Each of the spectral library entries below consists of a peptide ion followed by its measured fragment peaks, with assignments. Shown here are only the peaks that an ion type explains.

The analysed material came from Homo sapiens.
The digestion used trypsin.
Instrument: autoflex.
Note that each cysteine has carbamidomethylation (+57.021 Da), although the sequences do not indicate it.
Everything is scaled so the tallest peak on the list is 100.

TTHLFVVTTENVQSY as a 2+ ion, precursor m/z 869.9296
671.854: 100 b12^2+ / 699.379: 90 b6 / 941.408: 79 y8 / 622.814: 75 b11^2+ isotope / 600.310: 64 b5
622.313: 62 b11^2+ / 798.442: 61 b7 / 1129.586: 52 b10 / 923.427: 49 y8-H2O / 397.166: 41 y3
770.378: 38 b14-H2O^2+ / 780.424: 32 b7-H2O / 899.491: 32 b8 / 735.891: 30 b13^2+ / 881.497: 30 b8-H2O
269.109: 26 y2
Conf.: almost certain